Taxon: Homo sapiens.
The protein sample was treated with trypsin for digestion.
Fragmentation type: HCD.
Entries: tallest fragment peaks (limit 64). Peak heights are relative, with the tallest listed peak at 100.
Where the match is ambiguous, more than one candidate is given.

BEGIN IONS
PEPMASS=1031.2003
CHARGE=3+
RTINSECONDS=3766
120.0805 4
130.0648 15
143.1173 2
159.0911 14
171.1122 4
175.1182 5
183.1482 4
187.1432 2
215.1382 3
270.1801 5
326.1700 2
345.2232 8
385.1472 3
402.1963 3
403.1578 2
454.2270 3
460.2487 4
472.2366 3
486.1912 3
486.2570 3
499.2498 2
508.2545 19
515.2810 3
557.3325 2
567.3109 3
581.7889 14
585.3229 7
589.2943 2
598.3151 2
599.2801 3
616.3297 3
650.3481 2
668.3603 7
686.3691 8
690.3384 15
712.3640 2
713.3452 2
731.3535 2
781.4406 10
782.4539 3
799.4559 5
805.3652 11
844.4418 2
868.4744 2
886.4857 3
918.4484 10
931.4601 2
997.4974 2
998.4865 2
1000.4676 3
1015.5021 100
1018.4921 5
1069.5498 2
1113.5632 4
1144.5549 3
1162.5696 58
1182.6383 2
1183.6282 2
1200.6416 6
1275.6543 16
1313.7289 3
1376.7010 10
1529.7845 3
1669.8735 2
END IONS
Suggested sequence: GLVSN[+0.9840]LTLSSNILTDWTIFPLDTEDAVR
Confidence: almost certain, 99%
Calculated monoisotopic mass: 3090.5761 Da
Backbone bonds with an ion: 20 of 27
From protein: Beta-galactosidase (GLB1, P16278)
Position in protein: 494-521
Species: Homo sapiens
Order not fixed by the main ion series: G1-L2, S4-N5, S10-I12, T14-W16, A26-V27
Assigned peaks: 1015.5021 is y(9), 1162.5696 is y(10), 508.2545 is y(9)(2+), 1275.6543 is y(11), 690.3384 is y(6), 159.0911 is Imm-W, 581.7889 is y(10)(2+), 805.3652 is y(7), 918.4484 is y(8), 1376.7010 is y(12), 781.4406 is b(8)-H2O, 345.2232 is y(3), 686.3691 is b(7), 585.3229 is b(6), 668.3603 is b(7)-H2O, 1200.6416 is b(12), 799.4559 is b(8), 175.1182 is y(1), 270.1801 is b(3), 120.0805 is Imm-F, 171.1122 is b(2), 460.2487 is y(4), 886.4857 is b(9), 472.2366 is b(5), 567.3109 is b(6)-H2O, 215.1382 is internal-LT, 1144.5549 is y(10)-H2O, 402.1963 is internal-LSSN, 454.2270 is b(5)-H2O, 1313.7289 is b(13), 385.1472 is internal-TDW-H2O, 589.2943 is y(5), 868.4744 is b(9)-H2O, 403.1578 is internal-TDW, 326.1700 is internal-PLD, 997.4974 is y(9)-H2O, 1069.5498 is b(11)-H2O, 187.1432 is internal-LT-CO, 143.1173 is a(2), 499.2498 is y(9)-H2O(2+), 1182.6383 is b(12)-H2O